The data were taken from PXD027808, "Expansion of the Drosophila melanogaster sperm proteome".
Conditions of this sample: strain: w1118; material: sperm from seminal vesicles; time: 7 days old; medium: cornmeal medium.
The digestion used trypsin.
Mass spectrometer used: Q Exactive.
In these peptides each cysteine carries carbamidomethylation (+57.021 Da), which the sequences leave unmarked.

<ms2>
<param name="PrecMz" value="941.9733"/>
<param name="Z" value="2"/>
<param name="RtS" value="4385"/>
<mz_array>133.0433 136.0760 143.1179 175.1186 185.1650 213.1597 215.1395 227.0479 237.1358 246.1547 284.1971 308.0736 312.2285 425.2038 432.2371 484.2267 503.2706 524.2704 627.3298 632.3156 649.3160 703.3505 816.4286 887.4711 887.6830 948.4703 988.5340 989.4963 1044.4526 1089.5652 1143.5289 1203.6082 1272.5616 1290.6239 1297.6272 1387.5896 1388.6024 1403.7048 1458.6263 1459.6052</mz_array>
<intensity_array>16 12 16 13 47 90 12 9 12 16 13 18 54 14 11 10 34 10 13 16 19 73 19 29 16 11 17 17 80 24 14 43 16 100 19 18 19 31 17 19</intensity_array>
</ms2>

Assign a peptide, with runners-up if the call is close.
VLVLADEVYQDNVYDK (prob. 0.99)

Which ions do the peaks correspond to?
136.0760 Imm-Y | 185.1650 a2 | 213.1597 b2 | 284.1971 internal VLA | 312.2285 b3 | 425.2038 y3 | 524.2704 y4 | 1044.4526 y8 | 1143.5289 y9 | 1272.5616 y10 | 1387.5896 y11 | 1388.6024 y11 13C | 1458.6263 y12

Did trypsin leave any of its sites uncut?
None present.